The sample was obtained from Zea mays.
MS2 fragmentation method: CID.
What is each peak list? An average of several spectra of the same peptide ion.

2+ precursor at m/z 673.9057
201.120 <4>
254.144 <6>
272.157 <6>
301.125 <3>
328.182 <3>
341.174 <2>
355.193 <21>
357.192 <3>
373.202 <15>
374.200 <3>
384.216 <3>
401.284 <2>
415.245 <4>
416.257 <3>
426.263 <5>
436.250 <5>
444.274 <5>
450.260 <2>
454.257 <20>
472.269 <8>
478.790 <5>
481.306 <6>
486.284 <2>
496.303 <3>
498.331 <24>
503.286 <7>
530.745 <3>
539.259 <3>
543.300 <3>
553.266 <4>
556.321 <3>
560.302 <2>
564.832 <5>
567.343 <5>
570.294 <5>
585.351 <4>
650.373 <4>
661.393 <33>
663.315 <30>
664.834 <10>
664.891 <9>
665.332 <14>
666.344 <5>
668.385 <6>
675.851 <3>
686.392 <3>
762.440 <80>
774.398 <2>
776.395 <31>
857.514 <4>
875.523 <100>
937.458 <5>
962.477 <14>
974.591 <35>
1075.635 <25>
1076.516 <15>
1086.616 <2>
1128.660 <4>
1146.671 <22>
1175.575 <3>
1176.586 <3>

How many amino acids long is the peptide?
The peptide has 12 residues.

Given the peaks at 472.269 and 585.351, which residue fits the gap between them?
The spacing of 113.082 matches leucine or isoleucine (L/I), whose residue mass is 113.084.

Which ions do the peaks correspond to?
201.120 is b2+ | 254.144 is b3-H2O+ | 272.157 is b3+ | 355.193 is b4-H2O+ | 373.202 is b4+ | 374.200 is int YPL | 401.284 is y3+ | 415.245 is int TVLT | 444.274 is a5+ | 454.257 is b5-H2O+ | 472.269 is b5+ | 478.790 is y8-H2O++ | 481.306 is y4-NH3+ | 498.331 is y4+ | 564.832 is y10-H2O++ | 567.343 is b6-H2O+ | 585.351 is b6+ | 661.393 is y5+ | 664.891 is p-H2O++ | 668.385 is b7-H2O+ | 686.392 is b7+ | 762.440 is y6+ | 857.514 is y7-H2O+ | 875.523 is y7+ | 974.591 is y8+ | 1075.635 is y9+ | 1128.660 is y10-H2O+ | 1146.671 is y10+

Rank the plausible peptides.
SIATVLTYPLIR, 99%

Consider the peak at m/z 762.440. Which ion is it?
Assignment for m/z 762.440: y6+, i.e. the last 6 residues (TYPLIR), charge 1+.

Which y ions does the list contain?
y3, y4, y5, y6, y7, y8, y9 and y10.

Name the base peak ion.
mz=875.523; ion=y7+; description=the last 7 residues (LTYPLIR), charge 1+